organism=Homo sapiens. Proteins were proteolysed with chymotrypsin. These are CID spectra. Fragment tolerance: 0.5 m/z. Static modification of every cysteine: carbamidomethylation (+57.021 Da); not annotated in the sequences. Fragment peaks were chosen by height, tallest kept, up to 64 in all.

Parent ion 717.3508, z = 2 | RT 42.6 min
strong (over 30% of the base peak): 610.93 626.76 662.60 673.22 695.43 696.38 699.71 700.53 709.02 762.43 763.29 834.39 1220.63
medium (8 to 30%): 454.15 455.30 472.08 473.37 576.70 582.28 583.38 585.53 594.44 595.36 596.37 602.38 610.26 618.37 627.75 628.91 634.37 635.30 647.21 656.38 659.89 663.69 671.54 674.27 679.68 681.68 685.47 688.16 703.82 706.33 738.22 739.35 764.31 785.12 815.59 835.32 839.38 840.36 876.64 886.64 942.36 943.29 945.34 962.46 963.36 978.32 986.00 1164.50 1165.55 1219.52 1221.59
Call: RIPQ[Deamidated]VTPADSGEY
Certainty: 0.55
Alternative assignments: another sequence or form [0.45]
Neutral mass: 1432.687 Da
Annotated peaks:
* 595.36 = b5+
* 626.76 = b12++
* 738.22 = y7+
* 839.38 = y8+
* 962.46 = b9-NH3+
* 963.36 = b9-NH3+ isotope
* 1164.50 = y11+